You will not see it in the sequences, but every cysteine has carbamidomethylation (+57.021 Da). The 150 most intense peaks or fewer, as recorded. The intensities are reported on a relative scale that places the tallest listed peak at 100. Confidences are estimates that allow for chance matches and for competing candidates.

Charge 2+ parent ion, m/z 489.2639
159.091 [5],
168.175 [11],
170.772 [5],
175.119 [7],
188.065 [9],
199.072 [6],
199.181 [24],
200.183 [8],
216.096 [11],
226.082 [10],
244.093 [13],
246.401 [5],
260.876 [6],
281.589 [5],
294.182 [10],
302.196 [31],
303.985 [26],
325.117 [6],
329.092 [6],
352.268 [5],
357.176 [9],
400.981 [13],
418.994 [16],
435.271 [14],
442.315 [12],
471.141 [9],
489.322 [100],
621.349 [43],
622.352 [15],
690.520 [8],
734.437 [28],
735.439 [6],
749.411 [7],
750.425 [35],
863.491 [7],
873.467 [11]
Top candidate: NEIWFIR
Match probability: 0.99
Mods: none
Chemical formula: C47H68N12O11
Monoisotopic mass: 976.5131 Da
Share of listed intensity explained: 30%
Cleavages seen: 4 of 6
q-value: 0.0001
From protein: SOUL4 (soul4, F2XG13)
Residues: 241-247
Organism: Danio rerio
Measured neutral mass: 976.513 Da
Order not fixed by the main ion series: N1-E2, F5-I6
Peak identities: 159.09 imm. W; 175.12 y1; 216.10 a2; 226.08 b2-H2O; 244.09 b2; 357.18 b3; 435.27 y3; 621.35 y4; 622.35 y4 isotope; 734.44 y5; 735.44 y5 isotope

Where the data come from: The sample derives from Danio rerio. Recorded for this sample: material: photoreceptor outer segments (retina); genotype: bbs1 knockout; time: adult, 5 months; extract: sucrose gradient enriched outer segments. Digestion enzyme: trypsin. Instrument: Q Exactive HF (fragmentation by HCD).